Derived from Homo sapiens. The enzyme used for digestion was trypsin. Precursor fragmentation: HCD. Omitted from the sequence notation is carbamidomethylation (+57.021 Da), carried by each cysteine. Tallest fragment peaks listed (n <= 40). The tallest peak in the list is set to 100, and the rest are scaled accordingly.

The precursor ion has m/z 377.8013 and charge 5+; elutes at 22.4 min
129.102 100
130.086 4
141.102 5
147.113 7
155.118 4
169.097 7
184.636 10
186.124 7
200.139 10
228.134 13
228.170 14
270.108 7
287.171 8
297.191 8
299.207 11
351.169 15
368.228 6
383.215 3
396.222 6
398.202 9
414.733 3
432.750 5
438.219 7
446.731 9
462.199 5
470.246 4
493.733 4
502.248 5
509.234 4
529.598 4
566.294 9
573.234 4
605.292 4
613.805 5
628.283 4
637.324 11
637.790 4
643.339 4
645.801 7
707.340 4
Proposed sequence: VKAPAKPGDEGKVEQGM[Oxidation]K
Estimated confidence: 90%
Modified residues: oxidation on M17; Monoisotopic mass: 1883.9775 Da; Precursor error: -3.9 ppm; Bonds covered: 8 of 17; Protein: Pleckstrin homology domain-containing family G member 5 (PLEKHG5, O94827); Measured neutral mass: 1883.970 Da; Residues the ladder does not order: V1-K2, P4-K6, P7-D9, G11-K12, V13-Q15, G16-M17
Ion assignments:
ion	m/z
y1 +K	147.113
y3 +GM[Oxidation]	351.169
y6 +VEQ	707.340
y8(2+) +GK	446.731
y12(2+)	645.801
y15(3+) +PAK	529.598
b2 +VK	228.170
b3 +A	299.207
b9(2+)	432.750
y1-18	129.102
y1-17	130.086
y3-64	287.171
y4-17	462.199
y6-64	643.339
y8-64(2+)	414.733
y8-17(2+)	438.219
y9-18(2+)	502.248
y12-64(2+)	613.805
b3-18(2+)	141.102
int PGD	270.108
int KAP	297.191
int KAPA	368.228
int KPGD	398.202
int PAKPGD	566.294